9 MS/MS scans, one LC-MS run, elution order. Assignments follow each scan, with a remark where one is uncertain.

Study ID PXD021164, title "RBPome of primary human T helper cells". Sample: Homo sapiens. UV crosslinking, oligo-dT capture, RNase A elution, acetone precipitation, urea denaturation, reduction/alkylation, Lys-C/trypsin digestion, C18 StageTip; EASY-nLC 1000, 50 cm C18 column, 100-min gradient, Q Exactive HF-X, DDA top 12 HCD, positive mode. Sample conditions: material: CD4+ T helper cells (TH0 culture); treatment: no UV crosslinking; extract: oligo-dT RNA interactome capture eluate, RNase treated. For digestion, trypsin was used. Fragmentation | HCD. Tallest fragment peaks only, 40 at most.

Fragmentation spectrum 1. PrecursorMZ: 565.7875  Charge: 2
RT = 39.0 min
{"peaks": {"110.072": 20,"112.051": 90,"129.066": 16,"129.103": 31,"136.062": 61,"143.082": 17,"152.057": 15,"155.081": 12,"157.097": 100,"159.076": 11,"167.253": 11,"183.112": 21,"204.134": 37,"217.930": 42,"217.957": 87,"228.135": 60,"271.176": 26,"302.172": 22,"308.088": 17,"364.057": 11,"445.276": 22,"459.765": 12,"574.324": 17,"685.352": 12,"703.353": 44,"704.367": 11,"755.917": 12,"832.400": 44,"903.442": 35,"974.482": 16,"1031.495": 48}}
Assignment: none found

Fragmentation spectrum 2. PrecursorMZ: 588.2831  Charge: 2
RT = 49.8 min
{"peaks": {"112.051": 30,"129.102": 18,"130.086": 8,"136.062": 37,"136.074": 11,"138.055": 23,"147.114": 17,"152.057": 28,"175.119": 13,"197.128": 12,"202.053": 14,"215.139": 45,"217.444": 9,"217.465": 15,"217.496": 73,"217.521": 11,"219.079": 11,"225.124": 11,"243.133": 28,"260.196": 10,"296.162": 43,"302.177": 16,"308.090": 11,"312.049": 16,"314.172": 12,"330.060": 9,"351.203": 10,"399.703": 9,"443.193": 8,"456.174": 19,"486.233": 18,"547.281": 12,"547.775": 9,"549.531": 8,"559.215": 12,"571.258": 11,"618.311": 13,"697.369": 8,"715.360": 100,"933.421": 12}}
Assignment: ELAM[Oxidation]PGE[Carbamidomethyl]DLK 0.40 / ELAM[Oxidation]PGED[Carbamidomethyl]LK 0.35
What each peak is for the first candidate: 129.102 -> y(1)-H2O, 130.086 -> y(1)-NH3, 147.114 -> y(1), 215.139 -> a(2), 225.124 -> b(2)-H2O, 243.133 -> b(2), 260.196 -> y(2), 296.162 -> b(3)-H2O, 314.172 -> b(3), 443.193 -> b(4)-H2O, 456.174 -> internal PGE[Carbamidomethyl]D, 618.311 -> y(5), 715.360 -> y(6), 933.421 -> y(8)

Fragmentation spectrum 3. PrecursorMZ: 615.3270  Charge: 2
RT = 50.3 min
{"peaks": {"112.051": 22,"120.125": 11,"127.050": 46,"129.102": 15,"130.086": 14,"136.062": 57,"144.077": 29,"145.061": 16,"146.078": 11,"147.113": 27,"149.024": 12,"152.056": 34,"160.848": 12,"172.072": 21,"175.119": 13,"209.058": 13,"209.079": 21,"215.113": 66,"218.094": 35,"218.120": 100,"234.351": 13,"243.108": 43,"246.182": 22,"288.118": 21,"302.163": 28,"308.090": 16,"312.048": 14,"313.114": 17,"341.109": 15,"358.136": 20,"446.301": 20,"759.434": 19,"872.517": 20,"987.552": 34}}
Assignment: [Carbamidomethyl]-NADLNAQTVVK 0.80
What each peak is: 129.102 -> y(1)-H2O, 130.086 -> y(1)-NH3, 144.077 -> a(1), 147.113 -> y(1), 172.072 -> b(1), 215.113 -> a(2), 243.108 -> b(2), 246.182 -> y(2), 341.109 -> b(3)-NH3, 358.136 -> b(3), 446.301 -> y(4), 759.434 -> y(7), 872.517 -> y(8), 987.552 -> y(9)

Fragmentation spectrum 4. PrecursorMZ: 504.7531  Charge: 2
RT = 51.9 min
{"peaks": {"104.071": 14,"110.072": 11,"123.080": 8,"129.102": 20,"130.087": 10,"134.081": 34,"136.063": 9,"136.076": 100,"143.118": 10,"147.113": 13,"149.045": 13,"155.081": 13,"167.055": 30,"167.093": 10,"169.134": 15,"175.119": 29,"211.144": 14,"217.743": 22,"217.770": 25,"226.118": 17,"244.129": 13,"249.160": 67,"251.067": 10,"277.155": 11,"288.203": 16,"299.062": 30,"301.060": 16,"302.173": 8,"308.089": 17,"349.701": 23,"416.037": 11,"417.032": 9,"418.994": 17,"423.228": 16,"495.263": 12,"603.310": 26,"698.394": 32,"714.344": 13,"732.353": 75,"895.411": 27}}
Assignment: LYEE[Carbamidomethyl]EIR 0.35 / LYEEE[Carbamidomethyl]IR 0.35
What each peak is for the first candidate: 136.076 -> immonium Y, 175.119 -> y(1), 249.160 -> a(2), 277.155 -> b(2), 288.203 -> y(2), 603.310 -> y(4), 714.344 -> y(5)-H2O, 732.353 -> y(5), 895.411 -> y(6)

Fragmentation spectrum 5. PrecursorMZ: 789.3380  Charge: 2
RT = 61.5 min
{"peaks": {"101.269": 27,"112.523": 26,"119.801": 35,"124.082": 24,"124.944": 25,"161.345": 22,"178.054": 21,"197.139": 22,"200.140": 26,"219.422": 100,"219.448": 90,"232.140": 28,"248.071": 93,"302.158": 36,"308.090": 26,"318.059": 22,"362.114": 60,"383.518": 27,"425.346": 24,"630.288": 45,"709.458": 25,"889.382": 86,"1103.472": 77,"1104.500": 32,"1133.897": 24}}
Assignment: SC[Carbamidomethyl]NIDVVC[Carbamidomethyl]PEGDGR 0.90
Formula: C61H100N20O25S2
What each peak is: 232.140 -> y(2), 248.071 -> b(2), 362.114 -> b(3), 630.288 -> y(6), 889.382 -> y(8), 1103.472 -> y(10)

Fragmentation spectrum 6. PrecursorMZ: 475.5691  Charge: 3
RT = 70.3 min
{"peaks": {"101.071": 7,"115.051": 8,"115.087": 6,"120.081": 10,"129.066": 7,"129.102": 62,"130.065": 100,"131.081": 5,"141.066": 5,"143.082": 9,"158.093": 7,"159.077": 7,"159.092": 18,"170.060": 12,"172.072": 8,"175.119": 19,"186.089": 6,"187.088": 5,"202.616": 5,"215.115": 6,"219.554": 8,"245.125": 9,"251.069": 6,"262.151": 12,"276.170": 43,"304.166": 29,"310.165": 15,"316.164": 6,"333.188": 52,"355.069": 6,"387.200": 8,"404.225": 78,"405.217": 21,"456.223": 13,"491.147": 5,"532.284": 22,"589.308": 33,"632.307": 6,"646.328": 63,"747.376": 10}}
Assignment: [Carbamidomethyl]-VFTSWTGGGAAASR 0.70
What each peak is: 101.071 -> internal GA-CO, 115.051 -> internal GG, 115.087 -> internal AA-CO, 120.081 -> immonium F, 129.066 -> internal GA, 129.102 -> a(1), 131.081 -> internal TG-CO, 141.066 -> internal TG-H2O, 143.082 -> internal AA, 158.093 -> y(1)-NH3, 159.077 -> internal TG, 159.092 -> immonium W, 172.072 -> internal GGG, 175.119 -> y(1), 186.089 -> internal GGA, 202.616 -> y(4)²⁺, 245.125 -> y(2)-NH3, 262.151 -> y(2), 276.170 -> a(2), 304.166 -> b(2), 316.164 -> y(3)-NH3, 333.188 -> y(3), 387.200 -> b(3)-H2O, 404.225 -> y(4), 405.217 -> b(3), 532.284 -> y(6), 589.308 -> y(7), 646.328 -> y(8), 747.376 -> y(9)

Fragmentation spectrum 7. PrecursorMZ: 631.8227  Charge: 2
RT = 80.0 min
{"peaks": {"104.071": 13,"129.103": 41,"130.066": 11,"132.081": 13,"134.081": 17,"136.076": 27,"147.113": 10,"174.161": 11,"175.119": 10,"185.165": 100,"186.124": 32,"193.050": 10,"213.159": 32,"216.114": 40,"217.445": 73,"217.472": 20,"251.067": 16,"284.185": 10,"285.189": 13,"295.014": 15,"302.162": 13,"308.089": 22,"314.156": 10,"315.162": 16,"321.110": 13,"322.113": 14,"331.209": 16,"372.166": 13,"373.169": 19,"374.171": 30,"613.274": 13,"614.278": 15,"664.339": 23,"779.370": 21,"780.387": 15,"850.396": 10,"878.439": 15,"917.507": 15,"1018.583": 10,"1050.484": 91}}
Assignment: LVGDVDFE[Carbamidomethyl]GVR 0.70
What each peak is: 175.119 -> y(1), 185.165 -> a(2), 213.159 -> b(2), 331.209 -> y(3), 664.339 -> y(5), 779.370 -> y(6), 878.439 -> y(7), 1050.484 -> y(9)

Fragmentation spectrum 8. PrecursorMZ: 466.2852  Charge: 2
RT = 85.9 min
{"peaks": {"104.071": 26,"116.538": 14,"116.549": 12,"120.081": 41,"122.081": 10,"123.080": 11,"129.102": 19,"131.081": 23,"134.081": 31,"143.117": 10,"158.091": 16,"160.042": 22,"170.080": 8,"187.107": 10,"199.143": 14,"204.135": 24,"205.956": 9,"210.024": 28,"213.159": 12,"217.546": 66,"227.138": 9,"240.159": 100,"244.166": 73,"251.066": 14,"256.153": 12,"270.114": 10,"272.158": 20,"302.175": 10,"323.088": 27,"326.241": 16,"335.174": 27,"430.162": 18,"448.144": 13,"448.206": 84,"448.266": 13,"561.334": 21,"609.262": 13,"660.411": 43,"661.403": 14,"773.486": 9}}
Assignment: KELILMK[Carbamidomethyl] 0.40
What each peak is: 187.107 -> y(1)-NH3, 204.135 -> y(1), 335.174 -> y(2), 448.266 -> y(3), 561.334 -> y(4)

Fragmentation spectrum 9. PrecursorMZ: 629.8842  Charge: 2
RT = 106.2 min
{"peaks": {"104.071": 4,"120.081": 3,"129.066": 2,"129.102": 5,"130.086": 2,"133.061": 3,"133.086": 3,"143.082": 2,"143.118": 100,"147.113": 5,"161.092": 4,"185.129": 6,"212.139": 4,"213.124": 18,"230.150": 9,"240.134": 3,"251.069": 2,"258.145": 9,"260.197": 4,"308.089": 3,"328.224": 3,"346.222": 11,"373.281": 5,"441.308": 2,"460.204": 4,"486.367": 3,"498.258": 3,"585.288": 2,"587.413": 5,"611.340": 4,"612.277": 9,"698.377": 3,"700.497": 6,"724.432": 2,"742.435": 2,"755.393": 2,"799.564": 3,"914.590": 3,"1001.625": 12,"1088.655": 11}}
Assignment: [Carbamidomethyl]-LSSDVLTLLIK 0.85
Formula: C57H103N13O18
What each peak is: 129.102 -> y(1)-H2O, 130.086 -> y(1)-NH3, 143.118 -> a(1), 147.113 -> y(1), 230.150 -> a(2), 240.134 -> b(2)-H2O, 258.145 -> b(2), 260.197 -> y(2), 328.224 -> internal LTL, 373.281 -> y(3), 441.308 -> internal LTLL, 460.204 -> b(4), 486.367 -> y(4), 587.413 -> y(5), 700.497 -> y(6), 755.393 -> b(7)-H2O, 799.564 -> y(7), 914.590 -> y(8), 1001.625 -> y(9), 1088.655 -> y(10)